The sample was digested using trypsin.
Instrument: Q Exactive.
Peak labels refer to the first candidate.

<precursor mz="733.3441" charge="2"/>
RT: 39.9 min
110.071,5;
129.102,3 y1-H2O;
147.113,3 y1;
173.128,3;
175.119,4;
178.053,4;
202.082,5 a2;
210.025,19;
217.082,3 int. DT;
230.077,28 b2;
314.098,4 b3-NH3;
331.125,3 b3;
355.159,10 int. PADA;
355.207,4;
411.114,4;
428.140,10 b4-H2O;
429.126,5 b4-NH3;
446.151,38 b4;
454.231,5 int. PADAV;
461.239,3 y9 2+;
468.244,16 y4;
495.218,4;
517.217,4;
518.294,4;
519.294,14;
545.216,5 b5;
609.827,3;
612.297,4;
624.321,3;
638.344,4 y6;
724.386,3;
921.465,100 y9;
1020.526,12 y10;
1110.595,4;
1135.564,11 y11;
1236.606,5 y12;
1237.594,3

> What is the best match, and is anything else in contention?
NDTDVPADAVSAYK
Confidence: confident
Alternative assignments: nothing close

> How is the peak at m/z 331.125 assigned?
m/z 331.125, ion b3, the first 3 residues (NDT), charge 1+.

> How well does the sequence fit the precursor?
The error is +0.3 ppm relative to the theoretical m/z of 733.3439.

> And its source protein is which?
Metal ABC transporter periplasmic protein (RAM_44635, A0A9R0UDR5), residues 225 to 238.

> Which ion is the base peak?
The peak at m/z 921.465 belongs to y9, i.e. the last 9 residues (PADAVSAYK), charge 1+.